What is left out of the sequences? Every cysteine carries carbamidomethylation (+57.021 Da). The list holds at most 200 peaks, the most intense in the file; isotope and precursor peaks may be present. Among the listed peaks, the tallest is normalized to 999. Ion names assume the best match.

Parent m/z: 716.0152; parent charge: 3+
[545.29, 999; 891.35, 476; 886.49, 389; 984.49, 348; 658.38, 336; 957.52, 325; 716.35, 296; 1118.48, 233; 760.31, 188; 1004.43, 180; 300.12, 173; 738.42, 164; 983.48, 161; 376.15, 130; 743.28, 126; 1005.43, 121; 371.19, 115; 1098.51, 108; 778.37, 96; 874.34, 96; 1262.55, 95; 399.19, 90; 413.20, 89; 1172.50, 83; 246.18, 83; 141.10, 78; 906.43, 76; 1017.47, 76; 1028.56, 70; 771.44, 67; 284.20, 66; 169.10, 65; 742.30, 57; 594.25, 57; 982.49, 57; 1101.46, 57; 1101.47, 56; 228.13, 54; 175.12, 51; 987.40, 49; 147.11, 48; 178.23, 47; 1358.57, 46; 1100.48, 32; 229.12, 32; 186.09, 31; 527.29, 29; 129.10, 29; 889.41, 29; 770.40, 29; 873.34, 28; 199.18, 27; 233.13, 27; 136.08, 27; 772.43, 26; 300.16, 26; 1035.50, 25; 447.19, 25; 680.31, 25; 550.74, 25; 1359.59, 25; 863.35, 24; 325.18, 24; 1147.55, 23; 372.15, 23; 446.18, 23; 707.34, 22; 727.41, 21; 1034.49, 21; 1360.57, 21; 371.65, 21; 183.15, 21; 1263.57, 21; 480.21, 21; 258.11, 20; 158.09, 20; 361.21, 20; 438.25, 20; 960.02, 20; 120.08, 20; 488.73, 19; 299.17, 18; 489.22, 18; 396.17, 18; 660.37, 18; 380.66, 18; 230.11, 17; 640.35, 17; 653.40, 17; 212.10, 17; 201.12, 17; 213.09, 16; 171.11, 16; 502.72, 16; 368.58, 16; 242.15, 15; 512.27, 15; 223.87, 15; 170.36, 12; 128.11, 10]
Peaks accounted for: 147.11 = y1+, 246.18 = y2+, 361.21 = y3+, 545.29 = y5+, 658.38 = y6+, 886.49 = y8+, 957.52 = y9+, 1028.56 = y10+, 413.20 = b3+, 760.31 = b6+, 380.66 = b6++, 891.35 = b7+, 446.18 = b7++, 1004.43 = b8+, 502.72 = b8++, 1118.48 = b9+, 129.10 = y1-H2O+, 527.29 = y5-H2O+, 396.17 = b3-NH3+, 742.30 = b6-H2O+, 743.28 = b6-NH3+, 371.65 = b6-H2O++, 372.15 = b6-NH3++, 873.34 = b7-H2O+, 987.40 = b8-NH3+, 1100.48 = b9-H2O+, 1101.46 = b9-NH3+, 550.74 = b9-H2O++, 1172.50 = b10-NH3+, 1358.57 = b12-NH3+, 863.35 = a7+, 158.09 = internal-NA-CO, 186.09 = internal-NA, 201.12 = internal-DI-CO, 228.13 = internal-LN, 229.12 = internal-DI, 299.17 = internal-LNA, 300.12 = internal-PSD, 300.16 = internal-ADI, 371.19 = internal-AADI, 399.19 = internal-PSDV, 120.08 = imm. F
Leading candidate: QFHMTDMLNAADIIPSDVK
P(correct): 99%
PTMs: none
Intensity explained: 61%
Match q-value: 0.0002
Protein: Ribonuclease Oy (LOC113497283, A0A7E5VW61)
Residues: 161-179
Observed mass: 2145.024 Da

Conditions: Organisms in this study: Spodoptera frugiperda and Trichoplusia ni. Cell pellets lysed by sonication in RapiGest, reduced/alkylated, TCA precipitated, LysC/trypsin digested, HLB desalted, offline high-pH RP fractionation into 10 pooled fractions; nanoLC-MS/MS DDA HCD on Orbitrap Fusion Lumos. Recorded for this sample: strain: High Five; material: cells; extract: tryptic peptides, high pH reversed-phase prefractionated; method: MaxQuant Andromeda peak list, HCD FTMS. The protein sample was treated with trypsin for digestion. Fragment peaks have been charge-reduced to 1+ wherever their charge could be determined.